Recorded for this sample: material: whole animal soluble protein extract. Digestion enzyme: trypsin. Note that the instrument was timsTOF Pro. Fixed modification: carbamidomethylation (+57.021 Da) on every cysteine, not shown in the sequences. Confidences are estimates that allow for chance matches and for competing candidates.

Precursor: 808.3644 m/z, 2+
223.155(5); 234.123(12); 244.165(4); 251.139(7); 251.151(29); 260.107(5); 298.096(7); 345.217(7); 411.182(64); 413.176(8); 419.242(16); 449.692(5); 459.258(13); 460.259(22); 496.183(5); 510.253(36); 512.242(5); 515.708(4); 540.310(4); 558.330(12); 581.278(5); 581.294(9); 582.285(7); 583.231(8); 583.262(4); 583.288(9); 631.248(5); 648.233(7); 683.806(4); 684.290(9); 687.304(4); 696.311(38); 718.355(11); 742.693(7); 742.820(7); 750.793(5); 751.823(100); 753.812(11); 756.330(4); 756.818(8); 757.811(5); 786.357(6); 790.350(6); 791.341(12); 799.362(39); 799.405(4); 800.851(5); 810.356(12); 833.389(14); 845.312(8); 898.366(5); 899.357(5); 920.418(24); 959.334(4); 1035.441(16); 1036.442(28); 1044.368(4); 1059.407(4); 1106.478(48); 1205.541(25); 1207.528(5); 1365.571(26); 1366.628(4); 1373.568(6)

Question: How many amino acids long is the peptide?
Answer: A total of 14 residues.

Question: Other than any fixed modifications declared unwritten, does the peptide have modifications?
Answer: No modifications to list.

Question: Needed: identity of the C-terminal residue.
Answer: Lysine (K).

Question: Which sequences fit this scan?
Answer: IHCVADSDCVNTPK (prob. 99%)

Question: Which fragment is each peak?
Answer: 223.155: a2, 244.165: y2, 251.151: b2, 260.107: internal CV, 298.096: internal HC, 345.217: y3, 411.182: b3, 449.692: b8 2+, 459.258: y4, 510.253: b4, 540.310: y5-H2O, 558.330: y5, 581.294: b5, 696.311: b6, 718.355: y6, 742.820: y13-H2O 2+, 751.823: y13 2+, 799.362: precursor-H2O 2+, 833.389: y7, 898.366: b8, 920.418: y8, 1035.441: y9, 1106.478: y10, 1205.541: y11, 1365.571: y12

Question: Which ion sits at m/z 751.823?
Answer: At m/z 751.823: y13 2+, corresponding to the last 13 residues (HCVADSDCVNTPK), charge 2+.

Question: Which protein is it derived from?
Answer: DUF2252 domain-containing protein (XAT740_LOCUS38564, A0A815RUG5, Adineta ricciae), residues 404 to 417 (other genes whose proteins hold it: 4).

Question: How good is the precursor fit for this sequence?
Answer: Calc. m/z 808.3638, error +0.8 ppm.